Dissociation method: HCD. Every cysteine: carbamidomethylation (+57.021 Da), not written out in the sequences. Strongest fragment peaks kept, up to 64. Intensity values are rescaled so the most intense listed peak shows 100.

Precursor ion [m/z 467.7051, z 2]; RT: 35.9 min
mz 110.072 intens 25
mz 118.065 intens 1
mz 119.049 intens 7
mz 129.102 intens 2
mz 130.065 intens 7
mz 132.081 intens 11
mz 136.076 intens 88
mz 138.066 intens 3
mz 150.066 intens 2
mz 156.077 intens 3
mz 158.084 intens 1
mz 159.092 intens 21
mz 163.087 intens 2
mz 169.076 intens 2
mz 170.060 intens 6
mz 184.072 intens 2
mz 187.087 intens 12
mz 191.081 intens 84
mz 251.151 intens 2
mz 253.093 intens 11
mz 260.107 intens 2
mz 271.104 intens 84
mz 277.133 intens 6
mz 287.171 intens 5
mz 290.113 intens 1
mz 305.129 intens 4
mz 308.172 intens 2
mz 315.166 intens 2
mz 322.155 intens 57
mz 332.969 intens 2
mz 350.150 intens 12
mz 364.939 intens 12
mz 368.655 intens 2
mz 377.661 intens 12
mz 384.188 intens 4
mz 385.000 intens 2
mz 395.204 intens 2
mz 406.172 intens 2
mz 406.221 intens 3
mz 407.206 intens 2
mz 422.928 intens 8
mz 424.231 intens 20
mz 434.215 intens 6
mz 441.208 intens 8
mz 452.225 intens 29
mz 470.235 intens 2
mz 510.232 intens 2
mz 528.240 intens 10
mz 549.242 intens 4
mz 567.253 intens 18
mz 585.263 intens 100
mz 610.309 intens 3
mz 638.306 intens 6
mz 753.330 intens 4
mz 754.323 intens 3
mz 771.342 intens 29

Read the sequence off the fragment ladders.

Precursor record: m/z 467.7051 | charge 2+ | neutral mass 933.396 Da.

y ladder from the C-terminus, baseline water + proton = 19.018:
y2 271.104: +252.086 = tentatively D + H, order unknown
y3 384.188: +113.084 = L/I
y4 441.208: +57.020 = G
y5 528.240: +87.032 = S
y6 585.263: +57.023 = G
y7 771.342: +186.079 = W
What is left from the last y ion to MH+: 163.06 = Y

These steps get as far as YWGSGL[gap 252.086], leaving the gaps open. Read L as L or I.

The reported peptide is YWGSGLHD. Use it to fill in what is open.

The gap of 252.086 is HD, calculated 252.086.
The peptide's calculated mass is 933.398 Da.

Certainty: secure
Annotated peaks: 110.072 immonium H, 136.076 immonium Y, 159.092 immonium W, 251.151 int(LH), 253.093 y2-H2O, 271.104 y2, 308.172 int(GLH), 315.166 int(GSGL), 322.155 a2, 350.150 b2, 384.188 y3, 395.204 int(SGLH), 441.208 y4, 510.232 y5-H2O, 528.240 y5, 567.253 y6-H2O, 585.263 y6, 753.330 y7-H2O, 771.342 y7